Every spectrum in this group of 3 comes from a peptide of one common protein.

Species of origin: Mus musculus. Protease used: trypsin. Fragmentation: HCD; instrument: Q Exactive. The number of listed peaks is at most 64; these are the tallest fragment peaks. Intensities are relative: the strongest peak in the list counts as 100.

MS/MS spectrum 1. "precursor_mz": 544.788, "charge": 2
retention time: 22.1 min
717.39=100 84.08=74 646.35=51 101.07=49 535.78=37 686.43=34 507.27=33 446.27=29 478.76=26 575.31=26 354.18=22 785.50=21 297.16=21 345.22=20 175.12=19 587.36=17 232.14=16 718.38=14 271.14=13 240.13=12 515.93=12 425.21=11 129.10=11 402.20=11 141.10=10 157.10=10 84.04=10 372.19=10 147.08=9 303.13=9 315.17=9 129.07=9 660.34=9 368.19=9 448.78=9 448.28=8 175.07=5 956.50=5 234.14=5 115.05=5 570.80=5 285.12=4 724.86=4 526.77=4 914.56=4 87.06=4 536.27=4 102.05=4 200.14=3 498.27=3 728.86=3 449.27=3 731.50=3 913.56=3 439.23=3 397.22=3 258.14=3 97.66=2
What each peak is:
y1 175.12
y2 232.14
y3 345.22
y4 446.27
y5 575.31
y6 646.35
y7 717.39
b2 372.19
y6-NH3++ 315.17
b2-H2O 354.18
b3-H2O 425.21
a1 102.05
precursor-H2O++ 535.78
precursor-NH3++ 536.27
Imm-E-H2O 84.04
Candidate: EK[GG]AAETLGR
Confidence: confident, 99%

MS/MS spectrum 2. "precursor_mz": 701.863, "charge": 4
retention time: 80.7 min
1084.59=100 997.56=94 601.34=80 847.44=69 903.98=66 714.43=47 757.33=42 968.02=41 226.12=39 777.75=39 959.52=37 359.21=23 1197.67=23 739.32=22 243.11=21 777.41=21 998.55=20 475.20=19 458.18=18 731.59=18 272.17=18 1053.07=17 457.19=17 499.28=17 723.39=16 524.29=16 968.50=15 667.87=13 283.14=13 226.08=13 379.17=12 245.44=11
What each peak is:
y2 272.17
y3 359.21
y4 601.34
y5 714.43
y7 997.56
y7++ 499.28
y8 1084.59
y9 1197.67
y10++ 667.87
y13++ 847.44
y14++ 903.98
y15++ 968.02
y17++ 1053.07
y19+++ 777.41
b2 243.11
b4 475.20
b7 757.33
y11-H2O++ 723.39
y15-NH3++ 959.52
b2-NH3 226.08
b4-H2O 457.19
b4-NH3 458.18
b7-H2O 739.32
internal-PQ 226.12
internal-PQG 283.14
internal-PQGLQ 524.29
y19+++ 13C 777.75
Candidate: QNMTPQGLQIMVEHLSPWIK[GG]SPR
Confidence: confident, 99%

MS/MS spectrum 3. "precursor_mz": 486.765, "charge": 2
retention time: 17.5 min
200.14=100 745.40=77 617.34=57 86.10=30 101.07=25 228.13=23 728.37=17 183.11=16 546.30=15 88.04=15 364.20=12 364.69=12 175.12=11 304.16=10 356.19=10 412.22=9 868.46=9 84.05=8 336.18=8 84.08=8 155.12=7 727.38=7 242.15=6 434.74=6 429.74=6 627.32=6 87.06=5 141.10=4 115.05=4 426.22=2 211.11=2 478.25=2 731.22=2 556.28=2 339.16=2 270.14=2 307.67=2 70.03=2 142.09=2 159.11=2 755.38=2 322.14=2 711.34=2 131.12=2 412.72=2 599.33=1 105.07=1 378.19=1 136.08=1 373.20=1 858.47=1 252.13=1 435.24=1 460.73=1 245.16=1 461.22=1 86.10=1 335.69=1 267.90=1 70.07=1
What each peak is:
y1 175.12
y2 304.16
y3 546.30
y4 617.34
y5 745.40
y5++ 373.20
y6 858.47
y6++ 429.74
b2 228.13
b3 356.19
y4-H2O 599.33
y5-H2O 727.38
y5-NH3 728.37
y5-H2O++ 364.20
y5-NH3++ 364.69
b2-NH3 211.11
b3-NH3 339.16
a1 87.06
a2 200.14
precursor-NH3++ 478.25
internal-LQ 242.15
Imm-E-H2O 84.05
Imm-L/I 86.10
Imm-Q 101.07
Candidate: NLQAK[GG]ER
Confidence: confident, 99%

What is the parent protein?
Maestro heat-like repeat-containing protein family member 1 (Mroh1, E0CZ22).